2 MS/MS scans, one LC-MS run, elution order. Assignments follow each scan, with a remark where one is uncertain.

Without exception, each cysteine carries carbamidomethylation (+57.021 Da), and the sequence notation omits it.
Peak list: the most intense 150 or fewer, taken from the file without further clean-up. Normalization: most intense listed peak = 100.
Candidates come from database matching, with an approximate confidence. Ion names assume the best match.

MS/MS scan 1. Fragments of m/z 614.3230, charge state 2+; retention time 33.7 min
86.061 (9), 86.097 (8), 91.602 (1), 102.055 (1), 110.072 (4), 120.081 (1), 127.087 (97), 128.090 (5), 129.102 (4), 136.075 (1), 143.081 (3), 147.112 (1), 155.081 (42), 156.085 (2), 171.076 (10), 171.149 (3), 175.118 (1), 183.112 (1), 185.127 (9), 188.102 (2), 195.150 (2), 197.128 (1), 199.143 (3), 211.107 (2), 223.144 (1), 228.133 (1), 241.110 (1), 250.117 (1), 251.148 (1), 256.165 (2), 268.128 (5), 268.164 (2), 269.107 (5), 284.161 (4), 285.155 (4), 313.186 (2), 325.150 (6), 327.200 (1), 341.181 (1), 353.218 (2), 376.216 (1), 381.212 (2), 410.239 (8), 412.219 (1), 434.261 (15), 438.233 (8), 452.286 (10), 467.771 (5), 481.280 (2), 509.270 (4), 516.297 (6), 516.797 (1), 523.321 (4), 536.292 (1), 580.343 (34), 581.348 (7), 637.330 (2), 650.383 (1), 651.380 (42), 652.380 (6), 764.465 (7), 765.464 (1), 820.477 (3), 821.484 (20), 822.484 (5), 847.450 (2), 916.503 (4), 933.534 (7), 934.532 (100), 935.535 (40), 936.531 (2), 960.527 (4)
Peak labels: -
Assignment: no peptide assigned

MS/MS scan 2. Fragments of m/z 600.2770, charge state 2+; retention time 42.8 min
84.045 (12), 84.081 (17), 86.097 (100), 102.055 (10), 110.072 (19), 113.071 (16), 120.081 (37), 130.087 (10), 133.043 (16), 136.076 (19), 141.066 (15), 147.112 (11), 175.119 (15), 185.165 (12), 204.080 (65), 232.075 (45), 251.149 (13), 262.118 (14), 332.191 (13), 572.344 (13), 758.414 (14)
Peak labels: -
Assignment: no reliable match

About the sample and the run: Species sampled: Homo sapiens. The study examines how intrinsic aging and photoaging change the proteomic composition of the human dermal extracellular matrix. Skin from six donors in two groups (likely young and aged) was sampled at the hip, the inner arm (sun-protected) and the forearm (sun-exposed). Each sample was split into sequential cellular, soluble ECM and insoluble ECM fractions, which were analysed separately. Sample details: material: skin, inner arm (sun-protected). Digested with trypsin. Recorded on LTQ Orbitrap Velos.